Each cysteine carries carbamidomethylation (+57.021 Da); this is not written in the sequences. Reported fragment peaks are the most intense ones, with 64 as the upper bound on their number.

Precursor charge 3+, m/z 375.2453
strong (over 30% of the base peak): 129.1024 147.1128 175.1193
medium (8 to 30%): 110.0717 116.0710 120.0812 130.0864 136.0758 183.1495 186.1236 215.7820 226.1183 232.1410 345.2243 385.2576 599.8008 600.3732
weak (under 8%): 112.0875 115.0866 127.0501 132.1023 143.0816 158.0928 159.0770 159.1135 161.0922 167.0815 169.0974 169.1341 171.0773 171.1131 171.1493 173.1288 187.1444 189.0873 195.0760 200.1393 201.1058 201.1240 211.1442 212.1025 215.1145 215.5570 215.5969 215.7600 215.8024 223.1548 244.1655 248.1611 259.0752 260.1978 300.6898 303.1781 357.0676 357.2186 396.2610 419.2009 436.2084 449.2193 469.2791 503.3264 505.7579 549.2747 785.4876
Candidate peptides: no reliable match
Precursor neutral mass: 1122.714 Da

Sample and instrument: The material is from Mus musculus. Experimental condition: material: testis; genotype: wild type; time: adult; extract: immunoprecipitate. The proteins had been digested by trypsin. The spectra were recorded on Q Exactive. Processing: isotope clusters collapsed and converted to charge 1; other peaks left as measured.